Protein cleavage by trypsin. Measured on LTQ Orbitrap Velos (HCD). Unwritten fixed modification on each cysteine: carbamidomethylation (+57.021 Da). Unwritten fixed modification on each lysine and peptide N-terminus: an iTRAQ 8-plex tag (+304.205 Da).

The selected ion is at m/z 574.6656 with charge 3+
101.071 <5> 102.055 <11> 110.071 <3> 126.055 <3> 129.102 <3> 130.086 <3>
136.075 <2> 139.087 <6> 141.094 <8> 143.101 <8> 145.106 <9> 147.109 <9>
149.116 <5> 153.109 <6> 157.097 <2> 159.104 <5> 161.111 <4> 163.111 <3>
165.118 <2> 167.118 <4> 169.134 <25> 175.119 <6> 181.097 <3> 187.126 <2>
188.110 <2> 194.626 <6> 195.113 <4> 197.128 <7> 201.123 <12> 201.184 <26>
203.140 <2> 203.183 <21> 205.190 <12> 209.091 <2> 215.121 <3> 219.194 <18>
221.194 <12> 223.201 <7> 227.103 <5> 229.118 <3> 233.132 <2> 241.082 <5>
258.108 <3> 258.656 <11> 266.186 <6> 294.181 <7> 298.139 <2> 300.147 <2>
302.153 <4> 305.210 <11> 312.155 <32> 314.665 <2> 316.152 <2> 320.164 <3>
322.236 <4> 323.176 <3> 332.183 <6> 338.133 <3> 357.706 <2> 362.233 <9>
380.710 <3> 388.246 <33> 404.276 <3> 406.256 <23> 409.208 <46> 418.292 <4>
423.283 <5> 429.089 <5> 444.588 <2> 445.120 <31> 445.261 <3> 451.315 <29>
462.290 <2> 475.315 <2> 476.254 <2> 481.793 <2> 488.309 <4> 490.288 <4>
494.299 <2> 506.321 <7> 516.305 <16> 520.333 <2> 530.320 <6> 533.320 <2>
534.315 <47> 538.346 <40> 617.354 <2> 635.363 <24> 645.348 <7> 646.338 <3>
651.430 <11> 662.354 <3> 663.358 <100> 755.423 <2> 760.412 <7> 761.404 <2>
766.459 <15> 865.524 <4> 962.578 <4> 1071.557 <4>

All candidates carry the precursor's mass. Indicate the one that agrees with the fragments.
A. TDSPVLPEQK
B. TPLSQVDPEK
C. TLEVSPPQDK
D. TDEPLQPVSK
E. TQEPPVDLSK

(E)

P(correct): 0.99
Peak annotations: 451.32 is y(1); 538.35 is y(2); 651.43 is y(3); 766.46 is y(4); 865.52 is y(5); 962.58 is y(6); 481.79 is y(6) 2+; 530.32 is y(7) 2+; 406.26 is b(1); 534.32 is b(2); 663.36 is b(3); 760.41 is b(4); 1071.56 is b(7); 520.33 is y(2)-H2O; 516.31 is b(2)-H2O; 645.35 is b(3)-H2O; 646.34 is b(3)-NH3; 506.32 is a(2); 635.36 is a(3); 294.18 is int PPV; 298.14 is int DLS-H2O; 312.16 is int PVD; 316.15 is int DLS; 409.21 is int PPVD; 101.07 is immonium Q; 102.06 is immonium E; 305.21 is intact tag; 761.40 is b(4) isotope